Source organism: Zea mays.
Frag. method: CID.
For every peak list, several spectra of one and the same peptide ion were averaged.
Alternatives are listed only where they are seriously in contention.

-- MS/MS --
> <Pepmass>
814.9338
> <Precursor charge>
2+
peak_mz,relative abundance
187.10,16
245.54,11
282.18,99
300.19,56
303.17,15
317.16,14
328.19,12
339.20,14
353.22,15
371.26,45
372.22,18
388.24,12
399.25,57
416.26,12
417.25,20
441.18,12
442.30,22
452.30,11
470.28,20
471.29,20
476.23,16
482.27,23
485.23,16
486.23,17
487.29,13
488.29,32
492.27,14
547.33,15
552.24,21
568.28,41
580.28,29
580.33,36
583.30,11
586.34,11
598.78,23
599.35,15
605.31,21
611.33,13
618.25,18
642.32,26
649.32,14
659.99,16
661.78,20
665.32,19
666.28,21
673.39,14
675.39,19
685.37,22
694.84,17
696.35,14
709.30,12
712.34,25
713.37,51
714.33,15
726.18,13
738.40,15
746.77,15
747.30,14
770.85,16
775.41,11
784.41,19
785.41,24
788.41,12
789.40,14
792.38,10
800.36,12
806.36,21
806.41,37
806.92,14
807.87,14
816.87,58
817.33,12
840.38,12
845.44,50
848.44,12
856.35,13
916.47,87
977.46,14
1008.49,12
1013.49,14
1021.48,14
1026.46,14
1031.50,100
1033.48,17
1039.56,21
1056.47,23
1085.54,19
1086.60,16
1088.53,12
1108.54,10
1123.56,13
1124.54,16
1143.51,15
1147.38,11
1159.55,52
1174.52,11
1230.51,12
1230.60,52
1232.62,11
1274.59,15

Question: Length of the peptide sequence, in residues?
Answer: 16 residues long.

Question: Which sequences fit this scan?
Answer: VSLVAQDAGDSVAIQR
Estimated confidence: confident, 99%

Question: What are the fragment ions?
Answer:
303.17: y2
416.26: y3
487.29: y4
673.39: y6
788.41: y7
845.44: y8
916.47: y9
1031.50: y10
1159.55: y11
580.28: y11^2
1230.60: y12
665.32: y13^2
187.10: b2
300.19: b3
399.25: b4
470.28: b5
713.37: b7
784.41: b8
1013.49: y10-18
282.18: b3-18
580.33: b6-18
696.35: b7-17
1026.46: b11-17
1124.54: b12-18
371.26: a4
442.30: a5
806.41: precursor-17^2
806.92: precursor-17^2 M+1

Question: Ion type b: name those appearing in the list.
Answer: b2, b3, b4, b5, b7 and b8.

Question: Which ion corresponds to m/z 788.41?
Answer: The ion y7 gives the peak at m/z 788.41; it corresponds to the last 7 residues (DSVAIQR), charge 1+.

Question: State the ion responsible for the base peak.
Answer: m/z 1031.50 corresponds to y10, i.e. the last 10 residues (DAGDSVAIQR), charge 1+.